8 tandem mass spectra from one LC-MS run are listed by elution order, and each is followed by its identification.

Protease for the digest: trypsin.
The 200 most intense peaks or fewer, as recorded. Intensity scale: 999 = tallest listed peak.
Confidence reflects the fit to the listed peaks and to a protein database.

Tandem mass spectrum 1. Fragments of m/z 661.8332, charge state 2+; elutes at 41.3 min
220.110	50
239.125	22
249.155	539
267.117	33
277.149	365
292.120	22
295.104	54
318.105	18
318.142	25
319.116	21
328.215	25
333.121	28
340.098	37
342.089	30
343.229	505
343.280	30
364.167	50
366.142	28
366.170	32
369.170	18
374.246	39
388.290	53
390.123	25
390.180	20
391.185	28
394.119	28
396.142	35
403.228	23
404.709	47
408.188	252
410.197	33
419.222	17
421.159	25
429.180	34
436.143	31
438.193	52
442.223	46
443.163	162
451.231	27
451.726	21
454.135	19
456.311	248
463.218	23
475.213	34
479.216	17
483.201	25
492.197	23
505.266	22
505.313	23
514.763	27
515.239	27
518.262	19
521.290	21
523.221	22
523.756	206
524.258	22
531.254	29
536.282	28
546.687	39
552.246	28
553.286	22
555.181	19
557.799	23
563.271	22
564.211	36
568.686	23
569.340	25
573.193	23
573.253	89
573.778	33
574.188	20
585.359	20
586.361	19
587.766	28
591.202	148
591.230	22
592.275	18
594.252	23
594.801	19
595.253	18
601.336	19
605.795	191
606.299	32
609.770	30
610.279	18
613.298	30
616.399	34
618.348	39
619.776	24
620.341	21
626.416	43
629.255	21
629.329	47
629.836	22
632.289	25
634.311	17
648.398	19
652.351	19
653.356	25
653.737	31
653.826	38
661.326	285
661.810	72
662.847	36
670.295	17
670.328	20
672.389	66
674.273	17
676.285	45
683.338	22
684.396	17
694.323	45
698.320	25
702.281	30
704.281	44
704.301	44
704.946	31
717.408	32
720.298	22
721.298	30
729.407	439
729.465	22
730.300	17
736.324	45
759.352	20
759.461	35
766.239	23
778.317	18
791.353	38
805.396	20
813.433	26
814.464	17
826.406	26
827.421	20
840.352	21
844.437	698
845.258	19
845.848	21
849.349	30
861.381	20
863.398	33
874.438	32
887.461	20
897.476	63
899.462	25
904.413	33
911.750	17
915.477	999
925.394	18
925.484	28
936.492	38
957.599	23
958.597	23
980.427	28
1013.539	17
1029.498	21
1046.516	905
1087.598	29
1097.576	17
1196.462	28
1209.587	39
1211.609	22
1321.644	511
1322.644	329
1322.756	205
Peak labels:
ion	m/z
y3 +PVK	343.229
y4 +L	456.311
y5 +E	585.359
y6 +S	672.389
y7 +G	729.407
y8 +D	844.437
y9 +A	915.477
y10 +M	1046.516
y10^2	523.756
y11 +Y	1209.587
b2 +IY	277.149
b3 +M	408.188
b5 +AD	594.252
b9	980.427
y8-H2O	826.406
y8-NH3	827.421
y9-H2O	897.476
y10-NH3	1029.498
y10-H2O^2	514.763
y10-NH3^2	515.239
b3-H2O	390.180
b7-H2O	720.298
b8-H2O	849.349
a2	249.155
parent	1322.644
internal MAD	318.105
internal YMA	366.142
y10^2 iso1	524.258
b5 iso1	595.253
Proposed peptides:
#1 IYMADGSELPVK (high)

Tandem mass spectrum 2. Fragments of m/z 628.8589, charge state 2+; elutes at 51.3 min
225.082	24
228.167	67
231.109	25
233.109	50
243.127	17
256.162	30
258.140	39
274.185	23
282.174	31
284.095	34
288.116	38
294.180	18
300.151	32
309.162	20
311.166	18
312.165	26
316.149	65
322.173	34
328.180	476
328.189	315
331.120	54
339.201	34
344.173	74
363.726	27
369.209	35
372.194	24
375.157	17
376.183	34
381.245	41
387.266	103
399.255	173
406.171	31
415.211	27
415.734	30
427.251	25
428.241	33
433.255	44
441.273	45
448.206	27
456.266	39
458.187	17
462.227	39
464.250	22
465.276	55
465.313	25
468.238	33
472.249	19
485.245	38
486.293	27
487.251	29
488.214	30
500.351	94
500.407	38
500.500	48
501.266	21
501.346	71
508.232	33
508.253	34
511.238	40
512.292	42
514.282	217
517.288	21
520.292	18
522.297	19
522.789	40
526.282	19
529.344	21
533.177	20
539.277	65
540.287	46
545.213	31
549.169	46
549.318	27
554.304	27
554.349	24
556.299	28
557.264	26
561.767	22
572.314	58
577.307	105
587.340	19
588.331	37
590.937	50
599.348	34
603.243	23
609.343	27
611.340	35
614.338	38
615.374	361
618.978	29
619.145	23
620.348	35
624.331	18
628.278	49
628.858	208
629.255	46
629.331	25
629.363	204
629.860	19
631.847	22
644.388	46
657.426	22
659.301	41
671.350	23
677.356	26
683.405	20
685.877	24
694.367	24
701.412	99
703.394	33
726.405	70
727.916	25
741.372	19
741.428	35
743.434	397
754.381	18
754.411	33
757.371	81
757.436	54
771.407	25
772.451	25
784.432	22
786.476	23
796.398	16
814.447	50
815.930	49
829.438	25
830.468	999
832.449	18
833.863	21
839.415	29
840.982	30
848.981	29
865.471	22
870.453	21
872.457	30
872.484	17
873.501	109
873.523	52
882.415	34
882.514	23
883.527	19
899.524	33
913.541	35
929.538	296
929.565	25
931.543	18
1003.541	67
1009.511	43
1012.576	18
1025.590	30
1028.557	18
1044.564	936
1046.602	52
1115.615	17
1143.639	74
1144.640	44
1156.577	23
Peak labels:
ion	m/z
y2 +VR	274.185
y3 +I	387.266
y4 +L	500.351
y5 +D	615.374
y6 +Q	743.434
y7 +S	830.468
y7^2	415.734
y8 +V	929.538
y8^2	465.276
y9 +D	1044.564
y9^2	522.789
y10 +V	1143.639
y10^2	572.314
b3 +LVD	328.189
b4 +V	427.251
b5 +S	514.282
b7 +QD	757.371
b8 +L	870.453
y6-NH3	726.405
y8-H2O^2	456.266
b6-H2O	624.331
a4	399.255
parent-NH3^2	620.348
parent^2	628.858
internal SQD	331.120
parent^2 iso1	629.363
parent^2 iso2	629.860
y10 iso1	1144.640
Proposed peptides:
#1 LVDVSQDLIVR (high)

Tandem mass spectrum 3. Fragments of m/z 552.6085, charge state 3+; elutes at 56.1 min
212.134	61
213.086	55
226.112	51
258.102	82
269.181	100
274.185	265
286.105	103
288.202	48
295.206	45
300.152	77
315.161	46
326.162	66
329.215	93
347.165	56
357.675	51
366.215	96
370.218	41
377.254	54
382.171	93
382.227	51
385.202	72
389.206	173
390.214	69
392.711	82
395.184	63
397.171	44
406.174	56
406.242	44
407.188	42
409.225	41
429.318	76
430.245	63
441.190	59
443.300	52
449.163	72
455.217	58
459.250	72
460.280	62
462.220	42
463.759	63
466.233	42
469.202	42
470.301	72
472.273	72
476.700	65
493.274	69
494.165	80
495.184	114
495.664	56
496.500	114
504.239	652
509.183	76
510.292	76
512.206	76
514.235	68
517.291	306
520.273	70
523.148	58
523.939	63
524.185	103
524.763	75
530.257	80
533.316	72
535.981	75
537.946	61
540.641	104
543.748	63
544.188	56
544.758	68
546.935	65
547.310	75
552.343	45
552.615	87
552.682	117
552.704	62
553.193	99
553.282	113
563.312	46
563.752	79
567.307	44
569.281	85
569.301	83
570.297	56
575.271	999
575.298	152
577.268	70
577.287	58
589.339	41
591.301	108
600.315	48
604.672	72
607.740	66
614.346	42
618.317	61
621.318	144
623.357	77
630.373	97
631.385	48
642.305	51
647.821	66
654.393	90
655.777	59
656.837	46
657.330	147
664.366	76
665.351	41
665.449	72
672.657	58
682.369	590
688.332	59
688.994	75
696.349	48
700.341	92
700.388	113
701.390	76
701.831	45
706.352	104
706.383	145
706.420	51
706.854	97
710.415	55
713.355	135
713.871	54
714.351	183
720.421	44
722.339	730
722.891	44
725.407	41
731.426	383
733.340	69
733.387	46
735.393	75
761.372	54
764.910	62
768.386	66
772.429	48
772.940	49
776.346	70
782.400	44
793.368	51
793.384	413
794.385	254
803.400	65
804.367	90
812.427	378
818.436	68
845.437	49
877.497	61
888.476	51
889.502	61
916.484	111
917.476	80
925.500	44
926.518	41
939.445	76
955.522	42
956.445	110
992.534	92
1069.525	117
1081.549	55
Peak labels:
ion	m/z
y2 +VR	274.185
y3 +D	389.206
y4 +D	504.239
y5 +A	575.271
y6 +F	722.339
y7 +A	793.384
y8 +Y	956.445
y9 +I	1069.525
y11^2 +DK	656.837
y12^2 +L	713.355
b6	700.388
b9 +YAF	1081.549
y7-NH3	776.346
y11-H2O^2	647.821
b2-H2O	213.086
b4-H2O	441.190
b5-H2O	569.301
b6-H2O	682.369
b7-H2O	845.437
b8-H2O	916.484
parent-NH3^3	546.935
parent^3	552.615
internal YAF	382.171
internal FADD	449.163
internal DKIY	520.273
b6 iso1	701.390
y7 iso1	794.385
Proposed peptides:
#1 ETLDKIYAFADDVR (high)

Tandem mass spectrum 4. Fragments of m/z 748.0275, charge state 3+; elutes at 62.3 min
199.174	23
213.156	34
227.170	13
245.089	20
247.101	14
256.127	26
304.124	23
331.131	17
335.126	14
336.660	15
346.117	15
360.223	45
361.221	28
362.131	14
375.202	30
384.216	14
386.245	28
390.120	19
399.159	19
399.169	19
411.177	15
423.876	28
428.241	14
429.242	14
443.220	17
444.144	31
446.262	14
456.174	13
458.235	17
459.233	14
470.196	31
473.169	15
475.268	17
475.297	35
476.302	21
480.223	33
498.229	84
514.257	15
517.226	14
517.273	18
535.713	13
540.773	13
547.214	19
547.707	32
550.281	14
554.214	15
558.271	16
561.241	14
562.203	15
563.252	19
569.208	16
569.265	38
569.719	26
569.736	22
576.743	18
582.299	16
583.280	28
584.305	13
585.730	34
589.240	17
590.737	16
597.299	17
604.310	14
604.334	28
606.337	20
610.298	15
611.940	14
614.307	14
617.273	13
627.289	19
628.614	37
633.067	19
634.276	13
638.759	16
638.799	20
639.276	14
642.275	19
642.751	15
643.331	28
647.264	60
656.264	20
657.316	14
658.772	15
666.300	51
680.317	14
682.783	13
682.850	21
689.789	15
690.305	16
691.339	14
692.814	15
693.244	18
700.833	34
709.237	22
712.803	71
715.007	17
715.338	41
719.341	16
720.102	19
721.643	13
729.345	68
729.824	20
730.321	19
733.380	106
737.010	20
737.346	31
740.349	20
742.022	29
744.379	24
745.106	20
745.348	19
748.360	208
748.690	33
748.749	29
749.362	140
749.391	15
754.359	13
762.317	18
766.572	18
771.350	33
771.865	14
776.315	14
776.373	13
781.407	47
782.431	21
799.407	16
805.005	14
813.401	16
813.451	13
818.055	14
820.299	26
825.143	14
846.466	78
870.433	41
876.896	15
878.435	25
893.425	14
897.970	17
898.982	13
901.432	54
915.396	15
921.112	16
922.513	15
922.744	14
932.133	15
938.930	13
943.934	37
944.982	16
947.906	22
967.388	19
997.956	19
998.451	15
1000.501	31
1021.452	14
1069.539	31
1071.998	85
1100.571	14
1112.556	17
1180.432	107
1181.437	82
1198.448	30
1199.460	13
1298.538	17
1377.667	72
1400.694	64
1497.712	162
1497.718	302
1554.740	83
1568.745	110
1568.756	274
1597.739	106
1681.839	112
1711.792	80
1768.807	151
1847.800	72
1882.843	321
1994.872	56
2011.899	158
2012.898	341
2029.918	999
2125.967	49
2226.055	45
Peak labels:
ion	m/z
y4	475.297
y5 +E	604.334
y6 +E	733.380
y7 +I	846.466
y10^2 +DEW	638.799
y11 +T	1377.667
y13 +GY	1597.739
y14 +N	1711.792
y15 +G	1768.807
y16 +N	1882.843
y17 +F	2029.918
y18^2 +I	1071.998
y18^3	715.007
b2 +VI	213.156
b3 +F	360.223
y3-H2O	386.245
y11-H2O^2	680.317
y17-H2O	2011.899
y17-NH3	2012.898
y18-NH3	2125.967
b5-NH3	514.257
parent-H2O^3	742.022
internal IFN	375.202
y4 iso1	476.302
y18^3 iso1	715.338
Proposed peptides:
#1 VIFNGNGYTDEWIEEATKR (high)

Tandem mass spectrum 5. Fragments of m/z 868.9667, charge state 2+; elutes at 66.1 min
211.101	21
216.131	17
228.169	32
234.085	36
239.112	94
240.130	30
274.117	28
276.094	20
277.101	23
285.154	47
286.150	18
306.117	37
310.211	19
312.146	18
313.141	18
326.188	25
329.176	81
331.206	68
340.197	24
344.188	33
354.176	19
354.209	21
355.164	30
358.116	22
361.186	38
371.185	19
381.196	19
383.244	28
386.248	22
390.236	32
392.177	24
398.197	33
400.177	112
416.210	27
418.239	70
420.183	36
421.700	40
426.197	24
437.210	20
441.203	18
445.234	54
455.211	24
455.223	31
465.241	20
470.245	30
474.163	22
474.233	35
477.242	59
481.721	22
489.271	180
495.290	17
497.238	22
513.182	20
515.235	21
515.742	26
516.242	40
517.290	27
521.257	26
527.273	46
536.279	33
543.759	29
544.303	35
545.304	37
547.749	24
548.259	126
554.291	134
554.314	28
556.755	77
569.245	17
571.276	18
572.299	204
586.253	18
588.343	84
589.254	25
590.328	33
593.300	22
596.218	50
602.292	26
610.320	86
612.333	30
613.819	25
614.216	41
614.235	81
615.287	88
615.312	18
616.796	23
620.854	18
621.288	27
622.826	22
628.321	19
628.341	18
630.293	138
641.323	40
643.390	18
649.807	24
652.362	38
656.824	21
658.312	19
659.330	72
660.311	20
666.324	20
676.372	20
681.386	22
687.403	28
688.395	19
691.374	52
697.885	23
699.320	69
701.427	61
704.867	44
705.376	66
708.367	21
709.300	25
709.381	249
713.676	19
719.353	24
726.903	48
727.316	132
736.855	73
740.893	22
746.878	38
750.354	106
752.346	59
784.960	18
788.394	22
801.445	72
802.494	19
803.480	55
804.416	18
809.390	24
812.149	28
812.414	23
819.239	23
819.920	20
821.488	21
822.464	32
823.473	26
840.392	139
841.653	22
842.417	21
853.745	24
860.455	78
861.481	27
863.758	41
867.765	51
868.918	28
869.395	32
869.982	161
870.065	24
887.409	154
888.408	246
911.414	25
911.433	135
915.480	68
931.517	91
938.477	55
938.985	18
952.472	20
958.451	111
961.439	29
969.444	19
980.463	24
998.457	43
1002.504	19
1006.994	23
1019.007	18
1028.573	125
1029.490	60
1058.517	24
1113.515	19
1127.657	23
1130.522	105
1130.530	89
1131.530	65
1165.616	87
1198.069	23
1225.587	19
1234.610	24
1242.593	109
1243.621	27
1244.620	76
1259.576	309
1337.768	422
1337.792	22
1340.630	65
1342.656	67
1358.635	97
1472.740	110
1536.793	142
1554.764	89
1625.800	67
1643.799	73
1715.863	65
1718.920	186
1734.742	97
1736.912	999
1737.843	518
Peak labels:
ion	m/z
y5	517.290
y7 +GI	687.403
y8 +N	801.445
y9 +N	915.480
y10 +I	1028.573
y12^2 +LV	620.854
y13 +P	1337.768
y14^2 +D	726.903
b3 +GNL	285.154
b4 +D	400.177
b5 +P	497.238
b6 +L	610.320
b7 +V	709.381
b8 +I	822.464
b6-NH3	593.300
b7-H2O	691.374
a7	681.386
parent-NH3^2	860.455
b8 iso1	823.473
Proposed peptides:
#1 GNLDPLVINNGIGALEK (fairly high)
Further peaks fit a co-eluting peptide: HTC(cam)GGTLIASNFVLTAAHC(cam)ISNTR (3+), giving b2 239.112, b5 513.182, b6 614.235, b7 727.316, y6 750.354, b8 840.392, y7 887.409, b9 911.433, y8 958.451, y10 1130.530, b12 1259.576, b13 1358.635, b16 1643.799

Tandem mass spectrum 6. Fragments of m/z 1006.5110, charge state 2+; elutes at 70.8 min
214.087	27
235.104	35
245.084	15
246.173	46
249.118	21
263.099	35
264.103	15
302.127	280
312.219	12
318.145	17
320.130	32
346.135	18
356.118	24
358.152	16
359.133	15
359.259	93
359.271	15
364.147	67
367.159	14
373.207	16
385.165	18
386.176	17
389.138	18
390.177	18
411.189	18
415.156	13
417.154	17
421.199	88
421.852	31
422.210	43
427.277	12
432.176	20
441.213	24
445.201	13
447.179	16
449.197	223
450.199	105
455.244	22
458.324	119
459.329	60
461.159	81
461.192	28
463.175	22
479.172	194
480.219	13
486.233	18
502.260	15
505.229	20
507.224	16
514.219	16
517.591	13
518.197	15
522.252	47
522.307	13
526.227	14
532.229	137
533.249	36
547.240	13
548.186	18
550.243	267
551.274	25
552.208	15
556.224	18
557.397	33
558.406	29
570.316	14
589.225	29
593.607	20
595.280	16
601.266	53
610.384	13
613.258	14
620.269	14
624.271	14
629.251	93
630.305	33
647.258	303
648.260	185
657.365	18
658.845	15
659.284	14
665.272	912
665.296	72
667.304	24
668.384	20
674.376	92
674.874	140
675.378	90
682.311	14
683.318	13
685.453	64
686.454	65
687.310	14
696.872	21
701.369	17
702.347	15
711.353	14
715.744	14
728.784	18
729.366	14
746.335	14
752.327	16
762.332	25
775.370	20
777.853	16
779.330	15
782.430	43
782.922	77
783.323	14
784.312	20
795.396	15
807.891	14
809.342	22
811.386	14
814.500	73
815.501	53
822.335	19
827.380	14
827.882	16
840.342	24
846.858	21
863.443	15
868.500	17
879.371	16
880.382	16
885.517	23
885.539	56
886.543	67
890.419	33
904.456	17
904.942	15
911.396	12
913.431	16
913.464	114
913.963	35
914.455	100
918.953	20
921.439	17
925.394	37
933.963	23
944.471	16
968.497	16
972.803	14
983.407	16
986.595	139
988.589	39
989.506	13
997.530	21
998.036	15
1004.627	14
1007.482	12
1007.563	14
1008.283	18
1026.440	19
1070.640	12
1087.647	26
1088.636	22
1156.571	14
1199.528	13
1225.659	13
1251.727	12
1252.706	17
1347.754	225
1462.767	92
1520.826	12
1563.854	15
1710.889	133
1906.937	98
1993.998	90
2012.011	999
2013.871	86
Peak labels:
ion	m/z
y3 +IVK	359.259
y4 +V	458.324
y5 +V	557.397
y6 +Q	685.453
y7 +E	814.500
y8 +A	885.539
y9 +T	986.595
y10 +T	1087.647
y12 +PY	1347.754
y12^2	674.376
y13 +D	1462.767
y14^2 +T	782.430
y15 +F	1710.889
y16^2 +D	913.464
b4	449.197
b5 +T	550.243
b6 +D	665.272
b7 +P	762.332
b8 +Y	925.394
b9 +T	1026.440
y8-NH3	868.500
y16-H2O^2	904.456
y16-NH3^2	904.942
y17-H2O	1906.937
b5-H2O	532.229
b6-H2O	647.258
a5	522.252
parent	2012.011
internal DFT	364.147
b4 iso1	450.199
y4 iso1	459.329
b6-H2O iso1	648.260
y12^2 iso1	674.874
y12^2 iso2	675.378
y7 iso1	815.501
y16^2 iso1	913.963
Proposed peptides:
#1 SVDFTDPYTTAEQVVIVK (high)

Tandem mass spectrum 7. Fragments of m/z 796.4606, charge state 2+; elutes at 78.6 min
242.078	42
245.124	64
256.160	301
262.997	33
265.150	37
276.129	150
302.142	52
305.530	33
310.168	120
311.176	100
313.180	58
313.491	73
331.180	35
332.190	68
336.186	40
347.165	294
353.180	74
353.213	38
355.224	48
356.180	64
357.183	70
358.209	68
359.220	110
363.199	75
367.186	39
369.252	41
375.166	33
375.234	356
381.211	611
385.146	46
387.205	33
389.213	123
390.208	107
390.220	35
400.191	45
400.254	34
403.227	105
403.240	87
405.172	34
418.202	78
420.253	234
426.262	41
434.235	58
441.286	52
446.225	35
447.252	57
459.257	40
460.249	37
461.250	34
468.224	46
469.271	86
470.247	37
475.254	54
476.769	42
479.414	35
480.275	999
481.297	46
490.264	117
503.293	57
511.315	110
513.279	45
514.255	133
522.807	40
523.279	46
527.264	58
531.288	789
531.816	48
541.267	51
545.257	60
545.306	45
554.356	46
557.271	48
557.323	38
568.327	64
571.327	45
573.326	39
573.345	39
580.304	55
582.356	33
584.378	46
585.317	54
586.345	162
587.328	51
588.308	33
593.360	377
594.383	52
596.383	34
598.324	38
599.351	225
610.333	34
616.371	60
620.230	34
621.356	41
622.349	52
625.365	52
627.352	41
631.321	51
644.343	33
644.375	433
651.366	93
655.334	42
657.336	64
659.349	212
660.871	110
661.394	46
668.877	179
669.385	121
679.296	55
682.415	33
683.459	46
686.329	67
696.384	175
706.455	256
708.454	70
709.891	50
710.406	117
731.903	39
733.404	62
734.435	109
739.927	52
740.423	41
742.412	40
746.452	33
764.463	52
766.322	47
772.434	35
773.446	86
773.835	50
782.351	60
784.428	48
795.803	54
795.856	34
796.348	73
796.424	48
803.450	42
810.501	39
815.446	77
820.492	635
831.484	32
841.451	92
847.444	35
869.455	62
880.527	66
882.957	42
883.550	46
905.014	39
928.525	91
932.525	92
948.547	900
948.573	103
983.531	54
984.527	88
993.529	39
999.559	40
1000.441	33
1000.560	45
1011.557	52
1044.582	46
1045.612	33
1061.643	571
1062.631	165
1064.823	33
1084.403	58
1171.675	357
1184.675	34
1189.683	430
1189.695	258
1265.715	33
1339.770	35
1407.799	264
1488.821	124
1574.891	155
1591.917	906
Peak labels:
ion	m/z
y3 +AYK	381.211
y4 +V	480.275
y5 +I	593.360
y6 +L	706.455
y7 +N	820.492
y8 +Q	948.547
y9 +I	1061.643
y10 +Q	1189.695
y11^2 +F	668.877
y12 +A	1407.799
y13^2 +A	739.927
b4	403.240
b5 +Q	531.288
b6 +I	644.375
b7 +Q	772.434
b9 +NL	999.559
y7-NH3	803.450
y9-NH3^2	522.807
b5-H2O	513.279
b5-NH3	514.255
b6-NH3	627.352
b8-NH3	869.455
b12-NH3	1265.715
a5	503.293
parent	1591.917
y13^2 iso1	740.423
b9 iso1	1000.560
Proposed peptides:
#1 LAAFQIQNLIVAYK (high)

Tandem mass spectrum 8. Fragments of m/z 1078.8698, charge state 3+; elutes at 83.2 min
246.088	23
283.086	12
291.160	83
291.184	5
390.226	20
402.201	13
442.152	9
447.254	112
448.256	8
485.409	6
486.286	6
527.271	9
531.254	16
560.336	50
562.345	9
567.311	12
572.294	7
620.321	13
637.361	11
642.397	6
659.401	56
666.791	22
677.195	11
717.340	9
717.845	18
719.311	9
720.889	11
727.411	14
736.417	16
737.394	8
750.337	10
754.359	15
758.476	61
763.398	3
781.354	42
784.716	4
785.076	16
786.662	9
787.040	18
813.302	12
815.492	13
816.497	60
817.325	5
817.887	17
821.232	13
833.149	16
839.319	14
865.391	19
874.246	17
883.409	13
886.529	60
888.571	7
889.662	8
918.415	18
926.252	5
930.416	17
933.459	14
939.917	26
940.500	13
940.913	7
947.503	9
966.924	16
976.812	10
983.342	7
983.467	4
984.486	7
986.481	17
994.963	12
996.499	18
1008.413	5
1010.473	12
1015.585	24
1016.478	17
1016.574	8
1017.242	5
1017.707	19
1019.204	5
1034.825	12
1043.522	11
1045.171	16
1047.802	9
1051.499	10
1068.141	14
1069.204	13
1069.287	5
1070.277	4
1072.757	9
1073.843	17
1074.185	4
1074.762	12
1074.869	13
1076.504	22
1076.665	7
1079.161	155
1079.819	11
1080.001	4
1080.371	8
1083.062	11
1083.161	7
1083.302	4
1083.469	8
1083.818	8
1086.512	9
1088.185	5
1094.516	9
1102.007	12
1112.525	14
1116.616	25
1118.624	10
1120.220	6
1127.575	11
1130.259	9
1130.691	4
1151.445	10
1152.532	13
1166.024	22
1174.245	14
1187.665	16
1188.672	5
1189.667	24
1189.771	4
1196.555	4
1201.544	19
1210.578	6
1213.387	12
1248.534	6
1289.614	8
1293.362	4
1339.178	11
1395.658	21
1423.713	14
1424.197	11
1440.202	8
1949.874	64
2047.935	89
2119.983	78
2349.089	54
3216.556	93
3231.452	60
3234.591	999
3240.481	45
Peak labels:
ion	m/z
y3 +SGK	291.160
y4 +V	390.226
y5 +G	447.254
y6 +L	560.336
y7 +V	659.401
y8 +V	758.476
y9 +G	815.492
y10 +A	886.529
y11 +E	1015.585
y12 +T	1116.616
y13 +A	1187.665
y16^2 +NAV	736.417
b5	527.271
b15^2	781.354
b20	2047.935
b23 +ATE	2349.089
y16-H2O^2	727.411
y27-NH3^2	1289.614
y29-NH3^2	1395.658
b11-NH3	1051.499
b18-H2O^2	930.416
b22-NH3^2	1102.007
b23-H2O^2	1166.024
b24-H2O^2	1201.544
parent	3234.591
y5 iso1	448.256
y13 iso1	1188.672
Proposed peptides:
#1 DSKPVLNGADASNYEAMNAVATEAGVVLGVSGK (fairly high)